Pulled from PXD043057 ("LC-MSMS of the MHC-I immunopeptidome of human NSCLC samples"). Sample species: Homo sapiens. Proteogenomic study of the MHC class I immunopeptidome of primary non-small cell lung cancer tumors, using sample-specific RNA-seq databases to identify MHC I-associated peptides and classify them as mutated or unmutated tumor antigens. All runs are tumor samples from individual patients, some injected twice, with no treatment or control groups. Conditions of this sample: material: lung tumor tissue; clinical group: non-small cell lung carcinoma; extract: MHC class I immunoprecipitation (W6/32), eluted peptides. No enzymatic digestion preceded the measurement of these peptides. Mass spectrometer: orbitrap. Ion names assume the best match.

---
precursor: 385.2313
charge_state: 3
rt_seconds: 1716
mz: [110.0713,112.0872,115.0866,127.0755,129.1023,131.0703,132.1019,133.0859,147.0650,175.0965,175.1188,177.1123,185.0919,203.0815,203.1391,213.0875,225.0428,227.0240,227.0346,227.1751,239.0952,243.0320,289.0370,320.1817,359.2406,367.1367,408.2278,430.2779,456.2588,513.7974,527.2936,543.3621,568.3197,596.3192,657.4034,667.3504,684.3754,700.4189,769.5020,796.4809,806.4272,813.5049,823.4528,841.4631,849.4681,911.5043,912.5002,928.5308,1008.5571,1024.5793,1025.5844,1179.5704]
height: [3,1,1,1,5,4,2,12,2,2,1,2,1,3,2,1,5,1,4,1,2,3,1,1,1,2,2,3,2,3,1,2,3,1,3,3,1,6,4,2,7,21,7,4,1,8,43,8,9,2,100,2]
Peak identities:
| m/z | ion |
|---|---|
| 132.1019 | y1 +L |
| 203.1391 | y2 +A |
| 359.2406 | y3 +R |
| 430.2779 | y4 +A |
| 543.3621 | y5 +L |
| 657.4034 | y6 +N |
| 813.5049 | y7 +R |
| 928.5308 | y8 +D |
| 1025.5844 | y9 +P |
| 796.4809 | y7-17 |
| 911.5043 | y8-17 |
| 456.2588 | y8-17^2 |
| 1008.5571 | y9-17 |
| 185.0919 | PD-28 internal |
| 213.0875 | PD internal |
| 596.3192 | PDRNL internal |
| 667.3504 | PDRNLA internal |
| 112.0872 | immonium R-17 |
Peptide: KPDRNLARAL
Certainty: 99%
Mods: none; Molecular formula: C49H88N18O14; Theoretical neutral mass: 1152.6727 Da; Error: -0.6 ppm; Cleavages seen: 9 of 9; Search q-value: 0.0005; From protein: Arf-GAP with GTPase, ANK repeat and PH domain-containing protein 2 (AGAP2, Q99490); Protein's organism: Homo sapiens